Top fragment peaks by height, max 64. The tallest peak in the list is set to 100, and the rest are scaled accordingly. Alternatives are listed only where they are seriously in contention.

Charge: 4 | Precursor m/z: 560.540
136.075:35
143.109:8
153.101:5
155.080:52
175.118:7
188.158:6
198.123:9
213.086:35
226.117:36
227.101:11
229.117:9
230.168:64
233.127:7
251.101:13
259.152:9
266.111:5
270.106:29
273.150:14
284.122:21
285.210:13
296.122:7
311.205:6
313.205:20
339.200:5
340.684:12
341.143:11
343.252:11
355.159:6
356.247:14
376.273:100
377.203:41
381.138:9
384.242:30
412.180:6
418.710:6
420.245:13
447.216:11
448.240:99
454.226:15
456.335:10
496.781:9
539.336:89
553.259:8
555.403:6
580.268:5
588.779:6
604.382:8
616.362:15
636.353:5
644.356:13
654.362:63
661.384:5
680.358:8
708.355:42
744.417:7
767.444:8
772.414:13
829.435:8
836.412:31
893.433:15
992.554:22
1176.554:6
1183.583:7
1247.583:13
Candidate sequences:
- [TMT6plex]-M[Oxidation]APYQGPDAAPGALDYK[TMT6plex] [almost certain, 99%]
Chemical formula: C95[13C]8H157N21[15N]2O30S
Calculated mass: 2238.1397 Da
Matched intensity: 77%
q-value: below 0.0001
Identified fragments:
136.075:35 = imm(Y)
143.109:8 = unknown
153.101:5 = unknown
155.080:52 = GP internal
175.118:7 = unknown
188.158:6 = unknown
198.123:9 = unknown
213.086:35 = PD internal
226.117:36 = APG internal
227.101:11 = unknown
229.117:9 = LD internal
230.168:64 = cleaved tag
233.127:7 = unknown
251.101:13 = unknown
259.152:9 = unknown
266.111:5 = unknown
270.106:29 = GPD internal
273.150:14 = unknown
284.122:21 = PDA internal
285.210:13 = unknown
296.122:7 = unknown
311.205:6 = unknown
313.205:20 = unknown
339.200:5 = PGAL internal
340.684:12 = unknown
341.143:11 = GPDA internal
343.252:11 = unknown
355.159:6 = PDAA internal
356.247:14 = unknown
376.273:100 = y1
377.203:41 = b1
381.138:9 = unknown
384.242:30 = b2-CH4SO
412.180:6 = unknown
418.710:6 = unknown
420.245:13 = a2
447.216:11 = unknown
448.240:99 = b2
454.226:15 = PGALD internal
456.335:10 = unknown
496.781:9 = y7++
539.336:89 = y2
553.259:8 = unknown
555.403:6 = unknown
580.268:5 = unknown
588.779:6 = unknown
604.382:8 = unknown
616.362:15 = unknown
636.353:5 = y3-H2O
644.356:13 = b4-CH4SO
654.362:63 = y3
661.384:5 = unknown
680.358:8 = a4
708.355:42 = b4
744.417:7 = unknown
767.444:8 = y4
772.414:13 = b5-CH4SO
829.435:8 = b6-CH4SO
836.412:31 = b5
893.433:15 = b6
992.554:22 = y7
1176.554:6 = b9
1183.583:7 = b10-CH4SO
1247.583:13 = b10

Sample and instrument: Organisms in this study: Mus musculus and Rattus norvegicus. Proteins were digested with trypsin. Instrument: Q Exactive HF.